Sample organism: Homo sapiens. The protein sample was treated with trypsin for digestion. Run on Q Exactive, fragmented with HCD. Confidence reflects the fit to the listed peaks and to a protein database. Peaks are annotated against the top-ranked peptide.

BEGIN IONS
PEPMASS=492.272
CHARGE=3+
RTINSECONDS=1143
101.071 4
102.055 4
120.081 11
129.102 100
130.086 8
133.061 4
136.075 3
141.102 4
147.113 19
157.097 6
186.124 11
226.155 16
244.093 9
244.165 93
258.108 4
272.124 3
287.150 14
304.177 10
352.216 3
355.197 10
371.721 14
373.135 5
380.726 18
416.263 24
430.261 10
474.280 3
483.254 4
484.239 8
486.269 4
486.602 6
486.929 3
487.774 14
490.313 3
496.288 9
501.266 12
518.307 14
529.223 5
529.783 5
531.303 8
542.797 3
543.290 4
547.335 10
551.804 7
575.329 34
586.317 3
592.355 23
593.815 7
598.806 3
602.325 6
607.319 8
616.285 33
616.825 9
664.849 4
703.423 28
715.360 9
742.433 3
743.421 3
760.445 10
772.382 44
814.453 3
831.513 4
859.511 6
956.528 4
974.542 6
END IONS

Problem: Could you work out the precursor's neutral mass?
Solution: It is 1473.794 Da, since (m/z − 1.00728) × 3 gives that value.

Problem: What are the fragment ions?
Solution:
imm Q: 101.07
imm E: 102.06
imm F: 120.08
y1-H2O+: 129.10
y1-NH3+: 130.09
y1+: 147.11
internal GV: 157.10
internal GK: 186.12
y2-H2O+: 226.16
internal DQ: 244.09
y2+: 244.17
internal QE: 258.11
internal GVD: 272.12
b2-NH3+: 287.15
b2+: 304.18
b6++: 352.22
y3-H2O+: 355.20
b7-H2O++: 371.72
internal DQE: 373.14
b7++: 380.73
b8++: 430.26
y4-H2O+: 483.25
y4-NH3+: 484.24
precursor-H2O+++: 486.27
precursor-H2O+++ M+1: 486.60
b9++: 487.77
a4+: 490.31
y4+: 501.27
b4+: 518.31
b10-H2O++: 542.80
b10-NH3++: 543.29
a5+: 547.34
b10++: 551.80
b5+: 575.33
y11++: 586.32
b11-H2O++: 607.32
b12++: 664.85
b6+: 703.42
y6+: 715.36
b7-H2O+: 742.43
b7-NH3+: 743.42
b7+: 760.45
y7+: 772.38
a8+: 831.51
b8+: 859.51
b9-H2O+: 956.53
b9+: 974.54

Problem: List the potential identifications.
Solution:
  FRLTGKGVDQEPK | 99%

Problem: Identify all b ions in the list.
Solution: b2, b4, b5, b6, b7, b8, b9, b10 and b12.

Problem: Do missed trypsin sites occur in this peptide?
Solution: 2, namely after R2 and K6.

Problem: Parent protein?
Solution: Cadherin-13 (CDH13, P55290), residues 173 to 185.